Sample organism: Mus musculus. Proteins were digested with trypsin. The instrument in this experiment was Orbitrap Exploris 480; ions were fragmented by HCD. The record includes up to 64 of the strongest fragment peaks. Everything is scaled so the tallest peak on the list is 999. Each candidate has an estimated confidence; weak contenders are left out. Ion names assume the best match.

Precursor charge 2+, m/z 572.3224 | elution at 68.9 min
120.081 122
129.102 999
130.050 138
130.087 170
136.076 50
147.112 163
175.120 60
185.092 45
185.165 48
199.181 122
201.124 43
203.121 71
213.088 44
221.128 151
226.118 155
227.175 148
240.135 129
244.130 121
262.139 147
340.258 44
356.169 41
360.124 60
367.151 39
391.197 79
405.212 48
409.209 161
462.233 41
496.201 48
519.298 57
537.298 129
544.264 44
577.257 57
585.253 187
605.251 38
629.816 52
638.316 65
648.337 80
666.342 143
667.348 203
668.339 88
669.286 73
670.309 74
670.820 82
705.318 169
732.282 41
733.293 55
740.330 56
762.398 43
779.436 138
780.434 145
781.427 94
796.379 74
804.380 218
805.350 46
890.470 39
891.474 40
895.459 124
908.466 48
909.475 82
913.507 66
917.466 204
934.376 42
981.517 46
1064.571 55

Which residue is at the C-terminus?
It is arginine (R).

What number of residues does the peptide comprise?
It has 10 residues.

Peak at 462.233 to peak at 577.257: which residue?
The gap is 115.024, which matches aspartate (D), residue mass 115.027.

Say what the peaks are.
175.120	y1 +R
391.197	y3 +SE
462.233	y4 +A
577.257	y5 +D
705.318	y6 +Q
804.380	y7 +V
917.466	y8 +L
227.175	b2 +LL
340.258	b3 +L
199.181	a2

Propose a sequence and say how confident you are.
LLLVQDASER - firm